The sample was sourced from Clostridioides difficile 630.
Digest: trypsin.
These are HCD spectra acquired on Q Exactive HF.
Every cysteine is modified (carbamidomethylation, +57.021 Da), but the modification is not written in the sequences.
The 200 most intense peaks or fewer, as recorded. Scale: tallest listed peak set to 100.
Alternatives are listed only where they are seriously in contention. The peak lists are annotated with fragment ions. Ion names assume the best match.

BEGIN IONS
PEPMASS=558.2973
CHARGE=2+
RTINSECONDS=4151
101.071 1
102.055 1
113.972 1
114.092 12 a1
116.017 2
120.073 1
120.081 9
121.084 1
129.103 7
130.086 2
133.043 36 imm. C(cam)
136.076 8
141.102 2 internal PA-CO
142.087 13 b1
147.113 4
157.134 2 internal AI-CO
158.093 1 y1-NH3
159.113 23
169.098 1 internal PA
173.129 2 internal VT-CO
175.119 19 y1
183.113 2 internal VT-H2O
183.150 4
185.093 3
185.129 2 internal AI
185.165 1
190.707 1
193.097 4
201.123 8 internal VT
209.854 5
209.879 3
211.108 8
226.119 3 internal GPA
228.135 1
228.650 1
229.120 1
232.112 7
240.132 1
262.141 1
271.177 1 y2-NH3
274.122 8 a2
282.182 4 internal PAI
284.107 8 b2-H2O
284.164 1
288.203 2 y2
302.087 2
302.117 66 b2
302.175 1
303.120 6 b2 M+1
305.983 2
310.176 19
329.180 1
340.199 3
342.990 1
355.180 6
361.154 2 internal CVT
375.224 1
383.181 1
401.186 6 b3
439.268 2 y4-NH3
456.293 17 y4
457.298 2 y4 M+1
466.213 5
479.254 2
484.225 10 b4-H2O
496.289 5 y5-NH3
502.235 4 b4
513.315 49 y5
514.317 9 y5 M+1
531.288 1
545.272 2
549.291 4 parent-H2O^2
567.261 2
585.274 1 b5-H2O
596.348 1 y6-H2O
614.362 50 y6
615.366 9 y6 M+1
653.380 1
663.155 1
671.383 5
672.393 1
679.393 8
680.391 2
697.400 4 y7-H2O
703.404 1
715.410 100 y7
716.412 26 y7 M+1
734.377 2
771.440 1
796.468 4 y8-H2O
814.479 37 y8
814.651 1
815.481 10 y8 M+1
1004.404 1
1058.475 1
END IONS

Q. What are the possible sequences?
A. [Formyl]-ICVTTGPAIR
Posterior probability: 90%

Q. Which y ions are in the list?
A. y1, y2, y4, y5, y6, y7 and y8.